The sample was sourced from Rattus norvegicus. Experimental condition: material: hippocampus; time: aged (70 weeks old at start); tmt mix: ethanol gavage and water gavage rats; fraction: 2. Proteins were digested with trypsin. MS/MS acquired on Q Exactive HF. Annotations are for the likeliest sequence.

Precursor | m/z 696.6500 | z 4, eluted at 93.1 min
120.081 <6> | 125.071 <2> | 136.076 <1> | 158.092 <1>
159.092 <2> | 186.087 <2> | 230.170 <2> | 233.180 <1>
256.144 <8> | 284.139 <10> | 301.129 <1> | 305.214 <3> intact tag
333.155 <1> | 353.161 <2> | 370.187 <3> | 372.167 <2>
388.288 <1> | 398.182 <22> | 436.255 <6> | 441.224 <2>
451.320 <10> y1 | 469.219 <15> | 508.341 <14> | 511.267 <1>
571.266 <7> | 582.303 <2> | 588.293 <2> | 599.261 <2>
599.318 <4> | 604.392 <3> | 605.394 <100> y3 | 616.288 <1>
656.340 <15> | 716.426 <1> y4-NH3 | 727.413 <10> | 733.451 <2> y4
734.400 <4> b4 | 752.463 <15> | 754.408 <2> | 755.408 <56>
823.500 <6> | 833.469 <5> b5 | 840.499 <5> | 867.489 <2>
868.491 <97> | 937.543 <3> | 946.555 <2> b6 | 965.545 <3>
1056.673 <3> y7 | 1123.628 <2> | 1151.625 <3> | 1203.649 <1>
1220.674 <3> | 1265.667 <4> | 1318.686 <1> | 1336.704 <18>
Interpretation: [TMTpro]-ISDNVLVDINNPEPLIQT[Dehydrated]AK[TMTpro]
Posterior probability: 40%
Neutral mass: 2782.571 Da